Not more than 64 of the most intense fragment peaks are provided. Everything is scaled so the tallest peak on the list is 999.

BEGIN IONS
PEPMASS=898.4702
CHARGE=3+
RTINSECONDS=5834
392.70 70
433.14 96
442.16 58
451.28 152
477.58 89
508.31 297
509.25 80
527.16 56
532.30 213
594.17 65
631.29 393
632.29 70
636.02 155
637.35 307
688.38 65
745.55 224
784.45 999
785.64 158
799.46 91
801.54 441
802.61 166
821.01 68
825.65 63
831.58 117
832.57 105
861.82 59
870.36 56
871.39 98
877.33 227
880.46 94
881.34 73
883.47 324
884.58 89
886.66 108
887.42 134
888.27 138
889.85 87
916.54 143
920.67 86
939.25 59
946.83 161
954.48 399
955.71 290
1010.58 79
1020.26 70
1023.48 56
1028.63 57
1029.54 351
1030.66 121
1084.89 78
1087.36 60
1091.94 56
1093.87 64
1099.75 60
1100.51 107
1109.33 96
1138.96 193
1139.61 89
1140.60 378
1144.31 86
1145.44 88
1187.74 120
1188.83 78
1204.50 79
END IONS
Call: [+304.2071]-GAVVGIDLGTTNSC[+47.9847]VAVM[+15.9949]EGK[+304.2071]
Match confidence: tentative, 40%
Precursor neutral mass: 2692.389 Da
Peak identities:
y1 +K[+304.2071]	451.28
y2 +G	508.31
y3 +E	637.35
y4 +M[+15.9949]	784.45
y4 2+	392.70
y5 +V	883.47
y5 2+	442.16
y6 +A	954.48
y8 +C[+47.9847]V	1204.50
y14 2+	889.85
b3 +[+304.2071]-GAV	532.30
b4 +V	631.29
b5 +G	688.38
b6 +I	801.54
b7 +D	916.54
b10 +LGT	1187.74
b13 2+ +TNS	745.55
b14 2+ +C[+47.9847]	821.01
b15 2+ +V	870.36
y14-H2O 2+	880.46
b11-H2O 2+	636.02
y2 iso1	509.25
b4 iso1	632.29
y4 iso1	785.64
b6 iso1	802.61
y5 iso1	884.58
b10 iso1	1188.83

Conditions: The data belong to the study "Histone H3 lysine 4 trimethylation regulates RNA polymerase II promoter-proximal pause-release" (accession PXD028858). The sample was obtained from Mus musculus. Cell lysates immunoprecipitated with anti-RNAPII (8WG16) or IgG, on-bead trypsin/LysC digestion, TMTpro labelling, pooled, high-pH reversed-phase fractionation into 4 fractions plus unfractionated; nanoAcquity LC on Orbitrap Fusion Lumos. Sample details: strain: E14 embryonic stem cells, DPY30-mAID; material: cells; extract: immunoprecipitate; mixed conditions: vehicle (DMSO) 0 h and auxin 8 h; anti-RNA polymerase II and IgG control pull-downs. Peptides were generated by digestion with trypsin. Tandem mass spectra were obtained on Orbitrap Fusion Lumos by means of CID fragmentation. The fragment scans are low resolution (about ±0.5 m/z).